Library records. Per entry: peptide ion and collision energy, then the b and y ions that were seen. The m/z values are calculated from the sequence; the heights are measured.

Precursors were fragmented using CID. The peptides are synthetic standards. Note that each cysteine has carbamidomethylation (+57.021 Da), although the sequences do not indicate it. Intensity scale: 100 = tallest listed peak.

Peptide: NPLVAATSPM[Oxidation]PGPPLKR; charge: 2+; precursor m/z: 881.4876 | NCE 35
325.187: 17 <b3>
424.255: 17 <b4>
495.293: 17 <b5>
566.330: 22 <b6>
610.404: 17 <y5>
667.377: 17 <b7>
669.864: 11 <y13 2+>
719.398: 17 <y14 2+>
754.409: 11 <b8>
764.478: 56 <y7>
775.940: 11 <y15 2+>
824.466: 17 <y16 2+>
851.462: 11 <b9>
998.498: 6 <b10>
1008.566: 100 <y9>
1095.550: 50 <b11>
1196.646: 56 <y11>
1267.683: 39 <y12>
1338.720: 67 <y13>
1437.788: 17 <y14>
1587.856: 11 <b16>

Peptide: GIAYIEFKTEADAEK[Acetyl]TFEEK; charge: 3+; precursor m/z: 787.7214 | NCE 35
242.150: 5 <b3>
276.155: 7 <y2>
276.637: 3 <y4 2+>
327.161: 2 <y5 2+>
405.213: 22 <b4>
412.213: 7 <y6 2+>
461.755: 5 <b8 2+>
476.735: 6 <y7 2+>
512.253: 13 <y8 2+>
518.297: 13 <b5>
552.266: 32 <y4>
569.767: 10 <y9 2+>
576.800: 14 <b10 2+>
605.285: 18 <y10 2+>
612.319: 8 <b11 2+>
647.340: 9 <b6>
653.314: 39 <y5>
669.807: 10 <y11 2+>
705.351: 32 <b13 2+>
720.330: 11 <y12 2+>
769.872: 100 <b14 2+>
794.408: 5 <b7>
823.420: 25 <y6>
854.925: 30 <b15 2+>
857.912: 17 <y14 2+>
905.449: 29 <b16 2+>
922.503: 50 <b8>
952.462: 25 <y7>
978.975: 52 <y16 2+>
1023.551: 12 <b9>
1043.504: 32 <b18 2+>
1060.507: 37 <y17 2+>
1096.026: 24 <y18 2+>
1108.026: 20 <b19 2+>
1138.526: 7 <y9>
1152.594: 8 <b10>
1209.563: 6 <y10>
1223.631: 5 <b11>
1338.606: 6 <y11>
1409.695: 4 <b13>
1538.737: 2 <b14>

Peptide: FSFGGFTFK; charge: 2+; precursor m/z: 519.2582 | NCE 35
235.108: 32 <b2>
294.181: 1 <y2>
382.176: 10 <b3>
395.229: 2 <y3>
402.208: 16 <y7 2+>
439.198: 3 <b4>
496.219: 1 <b5>
542.297: 2 <y4>
599.319: 6 <y5>
643.287: 2 <b6>
656.340: 32 <y6>
803.409: 100 <y7>
891.404: 1 <b8>

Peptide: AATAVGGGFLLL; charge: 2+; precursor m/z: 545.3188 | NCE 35
244.129: 10 <b3>
245.186: 16 <y2>
315.166: 9 <b4>
358.270: 1 <y3>
414.235: 84 <b5>
471.256: 18 <b6>
505.338: 7 <y4>
528.278: 76 <b7>
562.360: 4 <y5>
619.381: 9 <y6>
676.403: 100 <y7>
732.367: 3 <b9>
775.471: 4 <y8>
845.452: 22 <b10>
846.508: 39 <y9>
958.536: 53 <b11>

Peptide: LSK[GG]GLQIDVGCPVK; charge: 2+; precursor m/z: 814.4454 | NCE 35
343.234: 25 <y3>
387.694: 6 <y7 2+>
443.261: 18 <b3>
444.236: 2 <y8 2+>
485.272: 2 <b8 2+>
500.283: 11 <b4>
503.265: 11 <y4>
508.266: 1 <y9 2+>
560.286: 42 <y5>
564.808: 2 <y10 2+>
593.318: 3 <y11 2+>
613.367: 21 <b5>
643.332: 1 <b11 2+>
659.354: 45 <y6>
691.858: 1 <b12 2+>
714.387: 100 <y12 2+>
741.425: 36 <b6>
757.903: 70 <y13 2+>
774.381: 64 <y7>
854.509: 29 <b7>
887.466: 48 <y8>
969.536: 23 <b8>
1015.524: 50 <y9>
1068.605: 28 <b9>
1125.626: 14 <b10>
1128.608: 18 <y10>
1185.630: 72 <y11>
1285.657: 19 <b11>
1382.710: 1 <b12>
1481.778: 7 <b13>